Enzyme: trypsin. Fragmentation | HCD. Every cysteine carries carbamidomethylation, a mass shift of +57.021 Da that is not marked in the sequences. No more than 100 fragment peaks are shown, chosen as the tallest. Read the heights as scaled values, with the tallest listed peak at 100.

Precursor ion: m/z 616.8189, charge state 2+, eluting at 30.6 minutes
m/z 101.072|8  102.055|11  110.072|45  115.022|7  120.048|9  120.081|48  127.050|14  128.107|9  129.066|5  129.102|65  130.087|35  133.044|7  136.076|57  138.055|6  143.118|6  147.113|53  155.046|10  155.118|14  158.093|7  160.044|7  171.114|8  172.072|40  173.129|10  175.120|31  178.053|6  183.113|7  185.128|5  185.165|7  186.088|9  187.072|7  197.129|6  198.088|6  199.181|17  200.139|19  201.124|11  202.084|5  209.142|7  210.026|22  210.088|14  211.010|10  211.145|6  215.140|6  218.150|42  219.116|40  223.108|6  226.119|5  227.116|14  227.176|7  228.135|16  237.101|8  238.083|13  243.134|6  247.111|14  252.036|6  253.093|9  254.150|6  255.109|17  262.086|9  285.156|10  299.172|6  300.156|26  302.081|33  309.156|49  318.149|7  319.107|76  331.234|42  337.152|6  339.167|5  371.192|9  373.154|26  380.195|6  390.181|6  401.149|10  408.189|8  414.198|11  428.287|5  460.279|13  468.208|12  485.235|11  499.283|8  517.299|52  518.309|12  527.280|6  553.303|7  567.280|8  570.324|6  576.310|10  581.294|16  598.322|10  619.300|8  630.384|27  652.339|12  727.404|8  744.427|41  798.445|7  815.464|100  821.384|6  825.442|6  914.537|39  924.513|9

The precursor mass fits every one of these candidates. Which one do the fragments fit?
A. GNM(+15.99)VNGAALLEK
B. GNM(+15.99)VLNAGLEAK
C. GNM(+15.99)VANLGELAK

C, namely GNM(+15.99)VANLGELAK.

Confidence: 0.99
Identified fragments:
y1: 147.11
y2: 218.15
y3: 331.23
y4: 460.28
y5: 517.30
y6: 630.38
y7: 744.43
y8: 815.46
y9: 914.54
b2: 172.07
b3: 319.11
y1-H2O: 129.10
y1-NH3: 130.09
y2-H2O: 200.14
y2-NH3: 201.12
y5-H2O: 499.28
y7-NH3: 727.40
y8-NH3: 798.45
b2-NH3: 155.05
b3-CH4SO: 255.11
b3-NH3: 302.08
b4-NH3: 401.15
b7-CH4SO: 652.34
int. VAN: 285.16
int. ANL: 299.17
int. LGE: 300.16
int. M(+15.99)VA: 318.15
int. GELA: 371.19
int. NLGE: 414.20
immonium E: 102.06